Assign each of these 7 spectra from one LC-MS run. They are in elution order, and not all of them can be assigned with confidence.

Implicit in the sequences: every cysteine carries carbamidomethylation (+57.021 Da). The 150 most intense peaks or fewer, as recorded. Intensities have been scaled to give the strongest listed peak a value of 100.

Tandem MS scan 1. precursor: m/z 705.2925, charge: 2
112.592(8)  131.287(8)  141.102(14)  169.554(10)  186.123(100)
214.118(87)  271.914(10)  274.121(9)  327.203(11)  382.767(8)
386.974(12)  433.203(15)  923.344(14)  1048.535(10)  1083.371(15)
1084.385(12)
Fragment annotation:
| m/z | ion |
|---|---|
| 433.203 | y5 |
| 923.344 | y9 |
| 1083.371 | y10 |
| 214.118 | b2 |
| 327.203 | b3 |
| 186.123 | a2 |
| 274.121 | int(IC) |
Top hit: NVICSQCDGN(+0.98)GGK
Confidence in the match: moderate, 80%
Not ruled out: none of these (very low, 20%)
Observed mass: 1408.570 Da

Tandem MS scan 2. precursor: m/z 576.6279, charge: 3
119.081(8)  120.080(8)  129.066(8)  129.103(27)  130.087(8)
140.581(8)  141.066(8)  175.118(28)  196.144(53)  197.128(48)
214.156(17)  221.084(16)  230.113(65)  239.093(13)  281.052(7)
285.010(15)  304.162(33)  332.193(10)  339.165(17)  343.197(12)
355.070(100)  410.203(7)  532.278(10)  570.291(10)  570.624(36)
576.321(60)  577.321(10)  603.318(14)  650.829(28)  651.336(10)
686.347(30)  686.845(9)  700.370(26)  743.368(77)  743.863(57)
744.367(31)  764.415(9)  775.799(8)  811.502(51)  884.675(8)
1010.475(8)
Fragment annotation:
| m/z | ion |
|---|---|
| 175.118 | y1 |
| 304.162 | y2 |
| 532.278 | y4 |
| 603.318 | y5 |
| 700.370 | y6 |
| 650.829 | y11++ |
| 686.347 | y12++ |
| 743.368 | y13++ |
| 339.165 | b3-NH3 |
| 410.203 | b4-NH3 |
| 1010.475 | b9-NH3 |
| 214.156 | a2 |
| 570.291 | precursor-H2O+++ |
| 570.624 | precursor-NH3+++ |
| 651.336 | y11++ 13C |
| 686.845 | y12++ 13C |
| 743.863 | y13++ 13C |
| 744.367 | y13++ 13C2 |
Top hit: QINAVERDTPAVEER picked at isotope +1
Confidence in the match: very high, 98%
Cleavages seen: 8 of 14; Observed mass: 1726.862 Da (M+1 peak); Order not fixed by the main ion series: Q1-I2, V5-T9, V12-E13

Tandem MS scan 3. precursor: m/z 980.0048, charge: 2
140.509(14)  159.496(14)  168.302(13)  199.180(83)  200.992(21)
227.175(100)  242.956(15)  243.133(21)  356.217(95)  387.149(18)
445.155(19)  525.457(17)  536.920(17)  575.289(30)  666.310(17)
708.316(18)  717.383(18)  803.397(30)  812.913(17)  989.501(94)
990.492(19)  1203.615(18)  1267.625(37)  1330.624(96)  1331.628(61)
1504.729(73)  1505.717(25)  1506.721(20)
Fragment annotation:
| m/z | ion |
|---|---|
| 575.289 | y5 |
| 803.397 | y7 |
| 989.501 | y9 |
| 1203.615 | y11 |
| 1504.729 | y14 |
| 227.175 | b2 |
| 356.217 | b3 |
| 1267.625 | b12-H2O |
| 199.180 | a2 |
| 243.133 | int(LE) |
Top hit: ILEVN(+0.98)GETLSVEVNTGQR
Confidence in the match: high, 90%
Cleavages seen: 7 of 17; Observed mass: 1957.995 Da; Order not fixed by the main ion series: N5-E7, T8-L9, S10-V11, E12-V13, N14-R18

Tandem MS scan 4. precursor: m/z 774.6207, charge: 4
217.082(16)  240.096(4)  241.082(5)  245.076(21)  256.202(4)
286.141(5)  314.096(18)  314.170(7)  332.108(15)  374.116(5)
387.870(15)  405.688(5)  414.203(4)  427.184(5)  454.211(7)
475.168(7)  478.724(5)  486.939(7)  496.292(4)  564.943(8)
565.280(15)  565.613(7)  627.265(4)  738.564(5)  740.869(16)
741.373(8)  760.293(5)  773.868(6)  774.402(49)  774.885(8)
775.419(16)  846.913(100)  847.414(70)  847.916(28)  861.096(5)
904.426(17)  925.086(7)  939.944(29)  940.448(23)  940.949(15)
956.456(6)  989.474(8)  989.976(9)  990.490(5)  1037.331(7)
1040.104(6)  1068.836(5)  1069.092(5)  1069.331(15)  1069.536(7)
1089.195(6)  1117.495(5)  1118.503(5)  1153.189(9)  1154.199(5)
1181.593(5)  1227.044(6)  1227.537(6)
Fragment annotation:
| m/z | ion |
|---|---|
| 454.211 | y3 |
| 1181.593 | y9 |
| 740.869 | y12++ |
| 846.913 | y14++ |
| 564.943 | y14+++ |
| 904.426 | y15++ |
| 939.944 | y16++ |
| 989.474 | y17++ |
| 314.170 | b3 |
| 1117.495 | b10 |
| 217.082 | int(ES) |
| 245.076 | int(DE) |
| 286.141 | int(VAD) |
| 314.096 | int(DES-H2O) |
| 332.108 | int(DES) |
| 374.116 | int(DEE) |
| 475.168 | int(TDEE) |
| 565.280 | y14+++ 13C |
| 565.613 | y14+++ 13C2 |
| 741.373 | y12++ 13C |
| 847.414 | y14++ 13C |
| 847.916 | y14++ 13C2 |
| 940.448 | y16++ 13C |
| 940.949 | y16++ 13C2 |
| 989.976 | y17++ 13C |
| 1118.503 | b10 13C |
Top hit: VVDESITDEEVADPDGELDKLQKDCFK picked at isotope +1
Confidence in the match: high, 90%
Cleavages seen: 8 of 26; Observed mass: 3094.454 Da (M+1 peak); Order not fixed by the main ion series: V1-D3, E4-E10, P14-D15, G16-L18, D19-D24, C25-K27

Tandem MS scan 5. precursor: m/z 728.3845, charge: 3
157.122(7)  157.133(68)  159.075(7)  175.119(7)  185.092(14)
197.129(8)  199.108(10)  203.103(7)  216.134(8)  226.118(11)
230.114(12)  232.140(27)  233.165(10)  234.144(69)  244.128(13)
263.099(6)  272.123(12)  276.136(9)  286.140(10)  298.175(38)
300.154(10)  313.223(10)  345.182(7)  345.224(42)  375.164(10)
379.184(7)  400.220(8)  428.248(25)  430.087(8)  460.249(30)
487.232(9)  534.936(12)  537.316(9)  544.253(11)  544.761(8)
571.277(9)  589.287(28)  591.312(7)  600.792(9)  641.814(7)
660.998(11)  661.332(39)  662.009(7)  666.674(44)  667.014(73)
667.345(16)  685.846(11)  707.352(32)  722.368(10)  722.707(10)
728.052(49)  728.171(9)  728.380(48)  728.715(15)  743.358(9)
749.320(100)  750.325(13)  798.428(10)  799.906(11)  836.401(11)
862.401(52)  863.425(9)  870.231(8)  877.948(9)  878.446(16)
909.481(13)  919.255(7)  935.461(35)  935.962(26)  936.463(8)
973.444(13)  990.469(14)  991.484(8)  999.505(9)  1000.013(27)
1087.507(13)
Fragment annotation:
| m/z | ion |
|---|---|
| 234.144 | y2 |
| 707.352 | y7 |
| 836.401 | y8 |
| 973.444 | y9 |
| 487.232 | y9++ |
| 1087.507 | y10 |
| 544.253 | y10++ |
| 600.792 | y11++ |
| 685.846 | y13++ |
| 743.358 | y14++ |
| 799.906 | y15++ |
| 877.948 | y17++ |
| 935.461 | y18++ |
| 999.505 | y19++ |
| 666.674 | y19+++ |
| 313.223 | b3 |
| 428.248 | b4 |
| 216.134 | y2-H2O |
| 345.182 | y3-H2O |
| 641.814 | y12-NH3++ |
| 157.133 | a2 |
| 722.368 | precursor-NH3+++ |
| 728.052 | precursor+++ |
| 272.123 | int(DGV) |
| 286.140 | int(DAV) |
| 300.154 | int(IDA) |
| 400.220 | int(KDGV) |
| 667.014 | y19+++ 13C |
| 667.345 | y19+++ 13C2 |
| 722.707 | precursor-NH3+++ 13C |
| 878.446 | y17++ 13C |
| 935.962 | y18++ 13C |
| 936.463 | y18++ 13C2 |
| 1000.013 | y19++ 13C |
Top hit: AIKDGVIDAVINHESGTVESK picked at isotope +1
Confidence in the match: very high, 99%
Cleavages seen: 12 of 20; Observed mass: 2182.132 Da (M+1 peak); Order not fixed by the main ion series: A1-I2, G5-V6, A9-V10, S15-E19, S20-K21

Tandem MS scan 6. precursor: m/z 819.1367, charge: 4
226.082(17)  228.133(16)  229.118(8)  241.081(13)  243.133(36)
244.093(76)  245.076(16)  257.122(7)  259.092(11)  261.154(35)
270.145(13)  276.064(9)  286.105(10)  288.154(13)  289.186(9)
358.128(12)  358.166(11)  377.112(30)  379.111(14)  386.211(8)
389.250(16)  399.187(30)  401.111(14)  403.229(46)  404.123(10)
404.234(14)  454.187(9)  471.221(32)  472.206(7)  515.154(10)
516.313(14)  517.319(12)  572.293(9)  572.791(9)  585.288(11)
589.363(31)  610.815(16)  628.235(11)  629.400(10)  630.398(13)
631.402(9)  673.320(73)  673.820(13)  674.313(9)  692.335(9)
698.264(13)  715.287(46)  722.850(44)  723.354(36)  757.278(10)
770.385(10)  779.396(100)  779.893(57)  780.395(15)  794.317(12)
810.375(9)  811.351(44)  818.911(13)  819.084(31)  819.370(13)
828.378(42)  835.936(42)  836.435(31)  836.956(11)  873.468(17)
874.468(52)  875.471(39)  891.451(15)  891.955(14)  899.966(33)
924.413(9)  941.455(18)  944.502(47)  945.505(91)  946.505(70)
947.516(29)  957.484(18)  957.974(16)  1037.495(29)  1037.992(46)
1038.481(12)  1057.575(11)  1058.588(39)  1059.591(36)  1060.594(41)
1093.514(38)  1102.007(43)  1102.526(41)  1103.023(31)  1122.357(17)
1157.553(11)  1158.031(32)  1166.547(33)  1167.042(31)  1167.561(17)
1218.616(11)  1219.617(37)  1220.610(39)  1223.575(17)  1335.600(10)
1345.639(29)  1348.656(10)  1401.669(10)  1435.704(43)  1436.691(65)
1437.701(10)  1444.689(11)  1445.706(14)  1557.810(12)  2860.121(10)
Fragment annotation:
| m/z | ion |
|---|---|
| 261.154 | y2 |
| 389.250 | y3 |
| 589.363 | y5 |
| 572.293 | y10++ |
| 1345.639 | y12 |
| 673.320 | y12++ |
| 1444.689 | y13 |
| 722.850 | y13++ |
| 1557.810 | y14 |
| 779.396 | y14++ |
| 835.936 | y15++ |
| 899.966 | y16++ |
| 957.484 | y17++ |
| 1037.495 | y18++ |
| 1102.007 | y19++ |
| 1166.547 | y20++ |
| 1401.669 | y24++ |
| 244.093 | b2 |
| 358.128 | b3 |
| 471.221 | b4 |
| 715.287 | b6 |
| 828.378 | b7 |
| 941.455 | b8 |
| 770.385 | y14-H2O++ |
| 891.451 | y16-NH3++ |
| 1093.514 | y19-NH3++ |
| 1157.553 | y20-H2O++ |
| 1158.031 | y20-NH3++ |
| 226.082 | b2-H2O |
| 454.187 | b4-NH3 |
| 698.264 | b6-NH3 |
| 810.375 | b7-H2O |
| 811.351 | b7-NH3 |
| 924.413 | b8-NH3 |
| 228.133 | int(NL) |
| 229.118 | int(LD) |
| 241.081 | int(EE-H2O) |
| 243.133 | int(EL) |
| 245.076 | int(DE) |
| 259.092 | int(EE) |
| 276.064 | int(CD) |
| 404.123 | int(CDQ) |
| 472.206 | int(ENLD) |
| 572.791 | y10++ 13C |
| 673.820 | y12++ 13C |
| 723.354 | y13++ 13C |
| 779.893 | y14++ 13C |
| 780.395 | y14++ 13C2 |
| 836.435 | y15++ 13C |
| 891.955 | y16-NH3++ 13C |
| 1037.992 | y18++ 13C |
| 1167.042 | y20++ 13C |
Top hit: NENLDELLEECDQLLVSDHQSSDSIKNK picked at isotope +1
Confidence in the match: very high, 99%
Cleavages seen: 18 of 27; Observed mass: 3272.518 Da (M+1 peak); Order not fixed by the main ion series: N1-E2, D5-E6, S17-D18, H19-D23, S24-I25, N27-K28

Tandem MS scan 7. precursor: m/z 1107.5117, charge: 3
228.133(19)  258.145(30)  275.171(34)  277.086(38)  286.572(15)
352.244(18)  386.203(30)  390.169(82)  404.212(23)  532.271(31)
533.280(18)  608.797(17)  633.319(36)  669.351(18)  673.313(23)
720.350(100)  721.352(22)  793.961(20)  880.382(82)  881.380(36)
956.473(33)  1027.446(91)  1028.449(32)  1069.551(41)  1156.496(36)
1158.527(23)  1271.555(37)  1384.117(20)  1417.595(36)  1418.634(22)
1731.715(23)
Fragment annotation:
| m/z | ion |
|---|---|
| 275.171 | y2 |
| 404.212 | y3 |
| 532.271 | y4 |
| 633.319 | y5 |
| 720.350 | y6 |
| 880.382 | y7 |
| 1027.446 | y8 |
| 1156.496 | y9 |
| 1417.595 | y11 |
| 669.351 | b6 |
| 956.473 | b9 |
| 1069.551 | b10 |
| 258.145 | y2-NH3 |
| 386.203 | y3-H2O |
| 228.133 | int(LN) |
| 277.086 | int(M(+15.99)E) |
| 390.169 | int(EIM(+15.99)) |
| 721.352 | y6 13C |
| 881.380 | y7 13C |
| 1028.449 | y8 13C |
Top hit: VIVNNESAEIM(+15.99)EILNSEFNEFCSTQEQK picked at isotope +2
Confidence in the match: high, 90%
Cleavages seen: 12 of 27; Observed mass: 3319.513 Da (M+2 peak); Order not fixed by the main ion series: V1-E6, S7-E9, M11-E17, F18-N19, Q27-K28

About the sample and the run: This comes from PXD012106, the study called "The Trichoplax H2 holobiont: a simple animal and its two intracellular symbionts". Organism of origin: Trichoplax sp. H2. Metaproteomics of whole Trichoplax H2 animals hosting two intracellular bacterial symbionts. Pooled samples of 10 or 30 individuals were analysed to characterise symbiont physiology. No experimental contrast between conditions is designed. The sample: material: whole animals. The peptides come from proteins digested with trypsin. Measured on Q Exactive (HCD).